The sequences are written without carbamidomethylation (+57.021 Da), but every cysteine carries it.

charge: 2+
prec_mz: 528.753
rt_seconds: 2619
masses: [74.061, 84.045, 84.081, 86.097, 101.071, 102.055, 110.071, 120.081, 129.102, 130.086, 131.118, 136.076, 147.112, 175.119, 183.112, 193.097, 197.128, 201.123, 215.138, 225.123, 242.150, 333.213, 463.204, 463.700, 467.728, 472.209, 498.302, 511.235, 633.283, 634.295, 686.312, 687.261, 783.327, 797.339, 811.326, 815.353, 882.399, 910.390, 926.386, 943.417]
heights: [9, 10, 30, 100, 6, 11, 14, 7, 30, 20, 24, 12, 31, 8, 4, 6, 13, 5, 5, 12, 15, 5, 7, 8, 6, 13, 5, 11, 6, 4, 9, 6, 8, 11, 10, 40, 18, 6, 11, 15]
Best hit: LQEMESAVK, carrying a sodium ion in place of a proton (+21.982 Da) at an undetermined site
How sure: 90%
Species: Mus musculus
Assigned peaks: imm E-H2O = 84.05; imm K-NH3 = 84.08; imm L/I = 86.10; imm Q = 101.07; imm E = 102.06; y1-H2O+ = 129.10; y1-NH3+ = 130.09; y1+ = 147.11; b2-NH3+ = 225.12; b2+ = 242.15; y8-H2O++ = 463.20; y8-NH3++ = 463.70; y8++ = 472.21; y6+ = 686.31; a7+ = 783.33; y7-H2O+ = 797.34; b7+ = 811.33; y7+ = 815.35; a8+ = 882.40; b8+ = 910.39; y8-NH3+ = 926.39; y8+ = 943.42

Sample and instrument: The specimen is from Mus musculus. Experimental condition: strain: Pkd1 flox/flox; Pax8rtTA; TetOCre; material: primary kidney cell culture; extract: anti-Anks3 immunoprecipitate, 75 kDa gel band. The peptides result from digestion with trypsin. Tandem mass spectra were obtained on Q Exactive Plus.